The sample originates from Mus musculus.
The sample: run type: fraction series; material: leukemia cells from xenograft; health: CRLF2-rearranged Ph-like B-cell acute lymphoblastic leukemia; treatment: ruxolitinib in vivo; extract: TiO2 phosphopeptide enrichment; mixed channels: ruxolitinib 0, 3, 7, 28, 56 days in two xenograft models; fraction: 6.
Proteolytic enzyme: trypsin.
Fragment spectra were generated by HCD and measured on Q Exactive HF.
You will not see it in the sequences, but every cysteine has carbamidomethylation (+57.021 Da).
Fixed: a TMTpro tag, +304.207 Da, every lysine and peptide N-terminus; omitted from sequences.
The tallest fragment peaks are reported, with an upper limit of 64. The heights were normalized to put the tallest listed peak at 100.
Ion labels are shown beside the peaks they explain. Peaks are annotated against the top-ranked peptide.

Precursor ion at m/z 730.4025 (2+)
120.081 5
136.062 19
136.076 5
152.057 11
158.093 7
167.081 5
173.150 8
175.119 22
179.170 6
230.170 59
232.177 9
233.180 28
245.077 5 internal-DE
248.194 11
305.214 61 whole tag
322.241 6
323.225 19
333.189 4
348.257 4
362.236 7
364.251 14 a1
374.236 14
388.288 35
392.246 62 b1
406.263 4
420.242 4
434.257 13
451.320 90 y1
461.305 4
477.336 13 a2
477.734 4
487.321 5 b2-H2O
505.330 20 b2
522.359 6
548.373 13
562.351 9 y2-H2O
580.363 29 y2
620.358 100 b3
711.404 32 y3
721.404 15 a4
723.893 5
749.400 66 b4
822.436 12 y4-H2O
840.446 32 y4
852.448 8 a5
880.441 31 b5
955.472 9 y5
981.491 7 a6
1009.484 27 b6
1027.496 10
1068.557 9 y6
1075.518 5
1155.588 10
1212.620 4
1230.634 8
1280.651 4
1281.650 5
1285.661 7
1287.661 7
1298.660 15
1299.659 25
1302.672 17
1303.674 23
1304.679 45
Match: SLDEMEK
Est. probability: 0.99
Mods: only the fixed ones; Elemental formula: C50[13C]14H108N10[15N]4O21S; Calculated monoisotopic mass: 1458.7885 Da; Explained intensity: 56%; From protein: Splicing factor, proline- and glutamine-rich (Sfpq, Q8VIJ6); Protein positions: 488-494; Taxon: Mus musculus; Residues whose order the peaks leave open: none